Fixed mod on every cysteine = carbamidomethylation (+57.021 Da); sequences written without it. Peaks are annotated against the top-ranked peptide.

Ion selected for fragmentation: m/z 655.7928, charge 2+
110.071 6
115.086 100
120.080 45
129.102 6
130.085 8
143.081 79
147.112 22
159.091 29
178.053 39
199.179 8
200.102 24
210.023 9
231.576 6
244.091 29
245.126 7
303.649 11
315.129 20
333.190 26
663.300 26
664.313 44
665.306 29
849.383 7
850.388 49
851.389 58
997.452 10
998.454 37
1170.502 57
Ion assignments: y1 +K = 147.112, y2 +W = 333.190, y5 +SNE = 663.300, y6 +W = 849.383, b2 +AA = 143.081, b3 +G = 200.102, b4 +D = 315.129, y1-H2O = 129.102, y1-NH3 = 130.085, a2 = 115.086, internal-NE = 244.091, Imm-F = 120.080, Imm-W = 159.091
Candidate sequences: {"AAGDFWSNEWK": 0.99}
Formula: C61H79N15O18; Monoisotopic mass: 1309.5728 Da; Mass error: -1.3 ppm; Intensity explained: 53%; Bond coverage: 7 of 10; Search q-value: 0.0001; Source protein: Dipeptide/oligopeptide ABC transporter periplasmic protein (RAM_41245, A0A9R0P5V1); Taxon: Amycolatopsis mediterranei

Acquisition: Material from Amycolatopsis mediterranei S699 was analysed. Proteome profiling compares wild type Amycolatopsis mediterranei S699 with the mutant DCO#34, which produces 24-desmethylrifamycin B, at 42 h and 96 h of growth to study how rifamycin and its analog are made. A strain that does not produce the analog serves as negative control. Experimental condition: material: cells. Proteolysis was carried out with trypsin. Data acquired on Q Exactive.